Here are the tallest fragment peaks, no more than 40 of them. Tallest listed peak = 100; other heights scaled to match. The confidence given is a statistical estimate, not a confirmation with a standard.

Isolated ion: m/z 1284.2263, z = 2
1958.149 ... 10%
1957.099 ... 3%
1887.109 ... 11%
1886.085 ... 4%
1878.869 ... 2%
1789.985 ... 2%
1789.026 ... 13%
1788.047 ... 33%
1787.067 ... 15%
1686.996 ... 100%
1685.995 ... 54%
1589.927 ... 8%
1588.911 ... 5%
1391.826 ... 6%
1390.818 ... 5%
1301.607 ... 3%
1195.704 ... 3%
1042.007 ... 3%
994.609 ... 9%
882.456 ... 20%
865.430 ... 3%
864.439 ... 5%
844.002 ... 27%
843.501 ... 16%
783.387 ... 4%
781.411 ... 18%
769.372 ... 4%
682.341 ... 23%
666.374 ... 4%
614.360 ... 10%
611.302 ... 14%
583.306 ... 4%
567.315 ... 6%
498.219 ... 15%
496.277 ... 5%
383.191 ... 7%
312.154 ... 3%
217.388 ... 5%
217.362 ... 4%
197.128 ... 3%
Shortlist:
1. DPVGEIAVTPPTPVSLPVALPAVATR: very likely
PTMs: none
Calculated mass: 2566.4370 Da
Precursor error: +0.4 ppm
Cleavages seen: 8 of 25
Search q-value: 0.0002
Species: Mus musculus
Peaks accounted for: 197.128 PV internal | 312.154 b3 | 383.191 PVGE internal | 496.277 PVGEI internal | 498.219 b5 | 567.315 PVGEIA internal | 583.306 a6 | 611.302 b6 | 614.360 y6 | 682.341 b7 | 781.411 b8 | 843.501 y17++ | 844.002 y17++ isotope | 864.439 b9-H2O | 882.456 b9 | 994.609 y10 | 1685.995 y17 | 1686.996 y17 isotope | 1787.067 y18 | 1886.085 y19

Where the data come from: Taxonomy: Mus musculus. Sample conditions: strain: C57BL/6; material: jejunum enterocytes. The digest was prepared with trypsin. Peptides were fragmented with HCD.